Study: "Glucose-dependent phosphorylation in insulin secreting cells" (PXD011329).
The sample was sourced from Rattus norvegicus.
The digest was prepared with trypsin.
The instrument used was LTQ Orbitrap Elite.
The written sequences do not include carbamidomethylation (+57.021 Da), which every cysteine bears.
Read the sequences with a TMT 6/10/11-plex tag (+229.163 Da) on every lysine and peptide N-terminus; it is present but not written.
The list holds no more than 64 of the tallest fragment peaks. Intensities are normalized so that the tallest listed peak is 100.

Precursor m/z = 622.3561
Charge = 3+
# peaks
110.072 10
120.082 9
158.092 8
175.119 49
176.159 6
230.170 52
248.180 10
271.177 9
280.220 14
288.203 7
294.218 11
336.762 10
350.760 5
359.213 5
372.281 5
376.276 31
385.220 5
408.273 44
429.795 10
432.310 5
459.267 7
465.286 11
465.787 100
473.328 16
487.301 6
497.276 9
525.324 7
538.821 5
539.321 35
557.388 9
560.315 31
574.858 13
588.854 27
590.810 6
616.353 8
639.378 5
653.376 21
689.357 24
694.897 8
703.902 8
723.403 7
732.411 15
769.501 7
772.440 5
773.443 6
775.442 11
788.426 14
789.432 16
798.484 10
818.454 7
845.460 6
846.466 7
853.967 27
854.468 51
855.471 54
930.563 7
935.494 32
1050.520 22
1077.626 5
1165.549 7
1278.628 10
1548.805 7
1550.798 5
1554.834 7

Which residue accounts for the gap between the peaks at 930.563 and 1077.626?
The two peaks differ by 147.063; this matches phenylalanine (F), residue mass 147.068.

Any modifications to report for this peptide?
No modification to report.

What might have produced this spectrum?
KLDDFVETGNIR (confidence 99%)

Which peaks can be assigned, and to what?
120.082: immonium F | 158.092: y1-17 | 175.119: y1 | 230.170: tag ion | 271.177: y2-17 | 288.203: y2 | 294.218: b1(2+) | 350.760: b2(2+) | 385.220: y3-17 | 408.273: b3(2+) | 459.267: y4 | 465.787: b4(2+) | 539.321: b5(2+) | 560.315: y5 | 588.854: b6(2+) | 616.353: prec-18(3+) | 653.376: b7(2+) | 689.357: y6 | 694.897: b8-18(2+) | 703.902: b8(2+) | 723.403: b9-18(2+) | 732.411: b9(2+) | 788.426: y7 | 789.432: b10(2+) | 930.563: b4 | 935.494: y8 | 1050.520: y9 | 1077.626: b5 | 1165.549: y10 | 1278.628: y11

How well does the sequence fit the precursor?
The theoretical m/z is 622.3559, which gives an error of +0.2 ppm.